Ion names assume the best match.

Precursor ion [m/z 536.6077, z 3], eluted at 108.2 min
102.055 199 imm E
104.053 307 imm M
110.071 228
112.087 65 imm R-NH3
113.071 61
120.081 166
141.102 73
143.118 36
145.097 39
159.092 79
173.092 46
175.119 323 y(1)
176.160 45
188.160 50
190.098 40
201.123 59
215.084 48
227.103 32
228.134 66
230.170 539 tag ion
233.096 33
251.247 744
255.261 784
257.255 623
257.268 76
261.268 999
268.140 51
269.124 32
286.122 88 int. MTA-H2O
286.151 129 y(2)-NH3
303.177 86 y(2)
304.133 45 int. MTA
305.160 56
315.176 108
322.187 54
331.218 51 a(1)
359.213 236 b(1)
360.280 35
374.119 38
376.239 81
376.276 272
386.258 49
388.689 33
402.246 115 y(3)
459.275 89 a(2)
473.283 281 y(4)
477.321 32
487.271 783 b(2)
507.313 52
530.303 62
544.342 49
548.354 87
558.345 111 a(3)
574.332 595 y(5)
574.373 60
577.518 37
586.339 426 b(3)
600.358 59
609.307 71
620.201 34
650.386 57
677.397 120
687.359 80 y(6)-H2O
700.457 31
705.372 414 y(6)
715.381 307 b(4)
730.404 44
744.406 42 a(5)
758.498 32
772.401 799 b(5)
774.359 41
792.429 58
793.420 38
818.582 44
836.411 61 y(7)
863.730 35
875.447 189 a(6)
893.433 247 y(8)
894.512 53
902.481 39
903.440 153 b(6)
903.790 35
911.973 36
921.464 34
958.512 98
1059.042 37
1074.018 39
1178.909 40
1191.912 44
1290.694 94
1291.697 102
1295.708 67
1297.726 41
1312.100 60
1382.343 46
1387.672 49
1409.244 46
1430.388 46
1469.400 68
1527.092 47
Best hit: [TMT6plex]-EQVEGMMTAVQR
Reliability: confident
Molecular formula: C63[13C]4H115N18[15N]O22S2
Theoretical neutral mass: 1606.8010 Da
Share of listed intensity explained: 48%
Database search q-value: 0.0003
Protein's organism: Mytilus galloprovincialis
Observed mass: 1606.801 Da

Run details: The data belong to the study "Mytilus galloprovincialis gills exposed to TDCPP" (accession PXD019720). Sample organism: Mytilus galloprovincialis. The sample: run type: fraction series; material: gills; mixed conditions: control, solvent control (acetone) and TDCPP 10 µg/L at 7 and 28 days; extract: high pH reversed-phase peptide fraction; fraction: fraction 4. Proteolytic enzyme: trypsin. Measured on LTQ Orbitrap Elite.